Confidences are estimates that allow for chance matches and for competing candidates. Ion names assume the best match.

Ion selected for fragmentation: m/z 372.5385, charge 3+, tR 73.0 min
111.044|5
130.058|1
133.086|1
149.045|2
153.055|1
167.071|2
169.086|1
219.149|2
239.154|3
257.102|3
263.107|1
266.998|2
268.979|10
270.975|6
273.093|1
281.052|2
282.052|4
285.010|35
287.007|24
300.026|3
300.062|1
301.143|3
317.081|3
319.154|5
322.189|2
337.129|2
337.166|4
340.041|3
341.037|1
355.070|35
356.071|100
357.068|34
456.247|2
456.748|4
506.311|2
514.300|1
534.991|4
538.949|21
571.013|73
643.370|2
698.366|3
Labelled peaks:
- 219.149: a2
- 322.189: y2
- 506.311: y4
- 643.370: y5
Assignment: VFPEHLARF (prob. 90%)
Elemental formula: C54H78N14O12; Theoretical neutral mass: 1114.5924 Da; Source protein: Serine/threonine-protein kinase LATS2 (LATS2, Q9NRM7); Location: 762-770; Protein's organism: Homo sapiens; Stretches of unproven order: V1-E4, L6-A7, R8-F9

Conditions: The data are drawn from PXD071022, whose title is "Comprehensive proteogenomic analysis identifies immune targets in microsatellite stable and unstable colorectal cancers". Derived from Homo sapiens. Recorded for this sample: material: primary tumor tissue (colon); clinical group: mucinous adenocarcinoma; extract: HLA class I peptides (W6/32 immunoprecipitation). Which protease was used? None; the peptides were measured undigested. Spectrometer: Orbitrap Ascend.